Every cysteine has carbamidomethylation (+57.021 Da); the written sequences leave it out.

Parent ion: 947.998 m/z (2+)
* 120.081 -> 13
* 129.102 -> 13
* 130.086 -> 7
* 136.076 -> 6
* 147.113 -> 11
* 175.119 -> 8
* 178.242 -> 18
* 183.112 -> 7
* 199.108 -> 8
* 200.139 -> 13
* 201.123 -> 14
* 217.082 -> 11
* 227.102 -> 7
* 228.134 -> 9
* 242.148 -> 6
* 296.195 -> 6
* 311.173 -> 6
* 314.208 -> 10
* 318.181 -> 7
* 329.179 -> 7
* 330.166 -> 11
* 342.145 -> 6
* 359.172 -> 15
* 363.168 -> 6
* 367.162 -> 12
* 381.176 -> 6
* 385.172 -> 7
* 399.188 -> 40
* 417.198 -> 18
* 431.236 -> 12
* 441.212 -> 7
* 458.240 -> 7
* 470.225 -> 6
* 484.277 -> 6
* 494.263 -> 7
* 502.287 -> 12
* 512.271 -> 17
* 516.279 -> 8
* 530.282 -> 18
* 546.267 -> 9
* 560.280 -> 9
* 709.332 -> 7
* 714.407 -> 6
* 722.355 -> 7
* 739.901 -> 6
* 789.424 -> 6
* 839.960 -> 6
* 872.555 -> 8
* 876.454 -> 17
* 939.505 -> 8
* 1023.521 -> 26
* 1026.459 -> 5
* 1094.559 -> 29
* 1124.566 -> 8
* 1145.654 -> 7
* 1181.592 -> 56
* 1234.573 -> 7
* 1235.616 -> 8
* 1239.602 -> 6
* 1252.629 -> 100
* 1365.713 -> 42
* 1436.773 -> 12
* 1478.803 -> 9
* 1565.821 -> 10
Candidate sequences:
- TDISLIASAFSTKEQQR (confidence 0.99)
Modified residues: none
Elemental formula: C81H135N23O29
Backbone bonds with an ion: 13 of 16
Measured neutral mass: 1893.981 Da
Explained peaks: 120.08 imm. F, 175.12 y(1), 183.11 int. IS-H2O, 201.12 int. IS, 217.08 b(2), 296.20 int. ISL-H2O, 314.21 int. ISL, 330.17 b(3), 399.19 b(4)-H2O, 417.20 b(4), 431.24 y(3), 502.29 a(5), 530.28 b(5), 560.28 y(4), 714.41 b(7), 739.90 y(13)++, 789.42 y(6), 839.96 y(15)++, 876.45 y(7), 1023.52 y(8), 1094.56 y(9), 1181.59 y(10), 1252.63 y(11), 1365.71 y(12), 1478.80 y(13), 1565.82 y(14)

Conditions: The sample material stems from Prevotella intermedia ATCC 25611 = DSM 20706. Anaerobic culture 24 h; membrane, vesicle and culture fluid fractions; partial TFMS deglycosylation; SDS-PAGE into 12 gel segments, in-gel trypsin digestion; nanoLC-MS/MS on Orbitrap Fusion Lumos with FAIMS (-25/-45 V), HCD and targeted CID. Sample details: strain: ATCC 25611; medium: brain-heart infusion and tryptic soy broth with hemin, vitamin K and cysteine; time: 24 h growth. The proteins were cleaved with trypsin. Instrument used: Orbitrap Fusion Lumos.